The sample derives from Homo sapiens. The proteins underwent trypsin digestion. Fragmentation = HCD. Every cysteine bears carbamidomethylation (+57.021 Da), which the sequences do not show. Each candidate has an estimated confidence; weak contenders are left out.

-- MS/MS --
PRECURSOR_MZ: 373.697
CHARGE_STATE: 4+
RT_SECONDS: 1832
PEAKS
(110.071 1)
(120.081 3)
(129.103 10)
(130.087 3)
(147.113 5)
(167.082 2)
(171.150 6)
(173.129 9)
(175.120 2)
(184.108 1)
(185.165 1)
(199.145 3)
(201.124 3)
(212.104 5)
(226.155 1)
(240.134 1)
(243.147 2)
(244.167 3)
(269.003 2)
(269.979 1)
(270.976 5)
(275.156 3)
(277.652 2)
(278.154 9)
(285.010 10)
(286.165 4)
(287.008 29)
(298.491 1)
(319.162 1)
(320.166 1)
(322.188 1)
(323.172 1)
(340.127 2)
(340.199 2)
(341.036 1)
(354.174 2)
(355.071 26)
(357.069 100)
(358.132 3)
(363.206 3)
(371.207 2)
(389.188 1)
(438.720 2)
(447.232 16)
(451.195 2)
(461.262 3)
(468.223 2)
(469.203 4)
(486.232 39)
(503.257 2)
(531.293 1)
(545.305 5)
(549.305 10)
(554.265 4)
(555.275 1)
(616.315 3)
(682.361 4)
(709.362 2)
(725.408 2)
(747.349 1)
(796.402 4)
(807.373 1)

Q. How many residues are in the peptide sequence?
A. The peptide is 12 residues long.

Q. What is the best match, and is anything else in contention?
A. KQNDIPNKFEMK
Confidence: very high, 99%

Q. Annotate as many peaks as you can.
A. 147.113 -> y1 +K; 278.154 -> y2 +M; 554.265 -> y4 +FE; 682.361 -> y5 +K; 796.402 -> y6 +N; 447.232 -> y7 2+ +P; 298.491 -> y7 3+; 371.207 -> b3 +KQN; 486.232 -> b4 +D; 129.103 -> y1-H2O; 130.087 -> y1-NH3; 389.188 -> y3-H2O; 438.720 -> y7-NH3 2+; 240.134 -> b2-NH3; 354.174 -> b3-NH3; 468.223 -> b4-H2O; 469.203 -> b4-NH3; 340.199 -> internal-PNK; 747.349 -> internal-PNKFEM; 120.081 -> immonium F

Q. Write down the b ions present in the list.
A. b3 and b4.

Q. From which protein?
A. E3 ubiquitin-protein ligase NEDD4 (NEDD4, P46934), residues 954 to 965.

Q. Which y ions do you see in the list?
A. y1, y2, y4, y5, y6 and y7.

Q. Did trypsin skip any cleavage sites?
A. The missed-cleavage count is 2, with no cut after K1 and K8.